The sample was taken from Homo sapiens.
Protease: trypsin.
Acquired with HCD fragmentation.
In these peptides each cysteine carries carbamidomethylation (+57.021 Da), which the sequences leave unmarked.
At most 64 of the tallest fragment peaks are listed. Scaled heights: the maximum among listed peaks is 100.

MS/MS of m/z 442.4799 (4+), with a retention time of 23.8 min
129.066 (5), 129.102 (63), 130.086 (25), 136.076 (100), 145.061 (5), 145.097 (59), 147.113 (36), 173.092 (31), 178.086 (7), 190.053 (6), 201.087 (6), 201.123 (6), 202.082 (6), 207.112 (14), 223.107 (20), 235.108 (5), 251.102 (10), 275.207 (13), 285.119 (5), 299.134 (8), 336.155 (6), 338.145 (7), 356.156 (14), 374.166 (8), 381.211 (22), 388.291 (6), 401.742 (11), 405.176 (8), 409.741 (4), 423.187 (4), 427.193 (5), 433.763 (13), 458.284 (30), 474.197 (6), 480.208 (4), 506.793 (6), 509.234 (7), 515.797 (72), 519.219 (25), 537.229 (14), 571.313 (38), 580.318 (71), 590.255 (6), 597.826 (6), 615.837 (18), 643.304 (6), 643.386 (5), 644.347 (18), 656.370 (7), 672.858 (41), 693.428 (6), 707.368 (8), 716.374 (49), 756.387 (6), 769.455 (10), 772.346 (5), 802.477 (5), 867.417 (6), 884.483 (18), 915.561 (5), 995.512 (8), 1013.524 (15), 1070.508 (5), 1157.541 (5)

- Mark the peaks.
  y1 +K at 147.113; y2 +K at 275.207; y3 +L at 388.291; y6 +ERE at 802.477; y6++ at 401.742; y7 +L at 915.561; y7++ at 458.284; y8++ +D at 515.797; y9++ +E at 580.318; y10++ +A at 615.837; y11++ +G at 644.347; y12++ +G at 672.858; y13++ +S at 716.374; b2 +TA at 173.092; b3 +Y at 336.155; b4 +S at 423.187; b5 +G at 480.208; b6 +G at 537.229; y1-H2O at 129.102; y1-NH3 at 130.086; y8-H2O++ at 506.793; y9-H2O++ at 571.313; y13-H2O++ at 707.368; b4-H2O at 405.176; b6-H2O at 519.219; b7-H2O at 590.255; a2 at 145.097; a6 at 509.234; GA internal at 129.066; SG internal at 145.061; AE internal at 201.087; SGG internal at 202.082; AY-CO internal at 207.112; YS-CO internal at 223.107; AY internal at 235.108; YS internal at 251.102; imm Y at 136.076

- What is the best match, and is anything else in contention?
  TAYSGGAEDLERELKK
Assignment confidence: secure

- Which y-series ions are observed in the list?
  y1, y2, y3, y6, y7, y8, y9, y10, y11, y12 and y13.

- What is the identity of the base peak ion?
  The peak at m/z 136.076 is imm Y: the immonium ion of tyrosine.